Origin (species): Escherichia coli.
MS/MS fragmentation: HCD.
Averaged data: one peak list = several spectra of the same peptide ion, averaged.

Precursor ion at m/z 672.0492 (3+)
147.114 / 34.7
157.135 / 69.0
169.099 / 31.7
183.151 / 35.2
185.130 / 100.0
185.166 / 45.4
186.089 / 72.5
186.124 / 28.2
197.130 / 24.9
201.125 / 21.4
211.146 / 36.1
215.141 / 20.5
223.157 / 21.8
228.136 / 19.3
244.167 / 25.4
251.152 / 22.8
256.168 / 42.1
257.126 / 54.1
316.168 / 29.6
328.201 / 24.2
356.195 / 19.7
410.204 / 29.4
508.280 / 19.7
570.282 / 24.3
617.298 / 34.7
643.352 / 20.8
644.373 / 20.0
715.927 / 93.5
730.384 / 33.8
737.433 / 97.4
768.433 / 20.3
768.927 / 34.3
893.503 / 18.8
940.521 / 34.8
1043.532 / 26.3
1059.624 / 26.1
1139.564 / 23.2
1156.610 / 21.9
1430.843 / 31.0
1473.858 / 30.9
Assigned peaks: 147.114 y1, 185.130 b2, 256.168 b3, 328.201 y6-H2O++, 1043.532 y10-NH3, 157.135 a2, 257.126 int. AAN, 316.168 int. PAF, 356.195 int. AANV
ID: IAAANVPAFVSGK(co2)ALKDAVK (0.60); none of these (0.40)